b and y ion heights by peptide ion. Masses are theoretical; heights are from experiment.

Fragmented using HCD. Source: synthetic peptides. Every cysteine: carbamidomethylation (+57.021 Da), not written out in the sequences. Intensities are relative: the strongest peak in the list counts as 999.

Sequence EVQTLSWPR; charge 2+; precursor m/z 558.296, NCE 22
* [545.283,999] [y4]
* [759.415,589] [y6]
* [272.172,440] [y2]
* [887.473,390] [y7]
* [444.240,360] [y7^2]
* [658.367,340] [y5]
* [458.251,330] [y3]
* [229.118,150] [b2]
* [357.177,120] [b3]
* [571.309,60] [b5]
* [175.119,30] [y1]
* [493.775,20] [y8^2]

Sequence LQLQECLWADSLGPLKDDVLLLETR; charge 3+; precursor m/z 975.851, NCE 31
* [242.150,999] [b2]
* [1468.837,260] [y13]
* [1021.052,240] [y18^2]
* [276.167,200] [y2]
* [834.980,190] [y15^2]
* [175.119,180] [y1]
* [928.012,180] [y17^2]
* [1073.584,160] [y9]
* [1411.816,160] [y12]
* [1342.702,150] [y23^2]
* [843.530,140] [y7]
* [355.234,130] [b3]
* [734.922,130] [y13^2]
* [958.557,130] [y8]
* [1222.130,120] [y21^2]
* [1157.609,110] [y20^2]
* [1201.679,110] [y10]
* [1077.594,100] [y19^2]
* [631.377,90] [y5]
* [405.209,80] [y3]
* [518.293,80] [y4]
* [892.494,70] [y16^2]
* [1668.953,70] [y15]
* [744.461,60] [y6]
* [1286.160,60] [y22^2]
* [706.411,50] [y12^2]
* [1325.693,50] [b23^2]
* [1581.921,50] [y14]
* [1783.980,50] [y16]
* [1855.017,50] [y17]
* [791.464,40] [y14^2]
* [483.293,20] [b4]
* [612.335,20] [b5]
* [1257.593,20] [b10]

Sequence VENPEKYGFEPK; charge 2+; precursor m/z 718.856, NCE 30
* [604.801,999] [y10^2]
* [244.166,240] [y2]
* [1208.595,180] [y10]
* [229.118,120] [b2]
* [740.361,100] [y6]
* [577.298,70] [y5]
* [547.779,30] [y9^2]
* [147.113,20] [y1]
* [373.208,20] [y3]

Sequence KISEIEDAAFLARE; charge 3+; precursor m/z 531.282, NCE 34
* [488.283,999] [y4]
* [635.351,959] [y5]
* [375.199,819] [y3]
* [706.388,340] [y6]
* [815.415,340] [b7]
* [148.060,220] [y1]
* [571.345,210] [b5]
* [886.452,200] [b8]
* [957.489,170] [b9]
* [318.179,140] [y5^2]
* [458.261,110] [b4]
* [700.388,90] [b6]
* [304.162,80] [y2]
* [408.211,70] [b7^2]
* [892.452,70] [y8]
* [777.425,60] [y7]
* [244.645,50] [y4^2]
* [242.186,40] [b2]
* [443.729,40] [b8^2]
* [1104.557,40] [b10]
* [329.218,30] [b3]
* [350.697,30] [b6^2]

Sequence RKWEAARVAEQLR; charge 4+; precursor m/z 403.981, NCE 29
* [507.296,999] [y9^2]
* [571.817,490] [y10^2]
* [471.778,300] [y8^2]
* [285.203,160] [b2]
* [236.145,130] [b3^2]
* [416.262,130] [y3]
* [599.328,130] [b10^2]
* [175.119,110] [y1]
* [288.203,90] [y2]
* [300.666,70] [b4^2]
* [399.888,70] [b10^3]
* [545.304,70] [y4]
* [664.857,70] [y11^2]
* [471.283,50] [b3]
* [534.807,50] [b9^2]
* [663.357,50] [b11^2]
* [300.172,40] [b7^3]
* [499.288,40] [b8^2]
* [600.325,40] [b4]
* [616.341,40] [y5]
* [336.185,30] [b5^2]
* [356.874,30] [b9^3]
* [436.259,30] [y7^2]
* [442.574,30] [b11^3]
* [715.410,30] [y6]
* [449.754,20] [b7^2]
* [143.105,10] [b2^2]
* [333.195,10] [b8^3]
* [443.574,10] [y11^3]
* [486.272,10] [y12^3]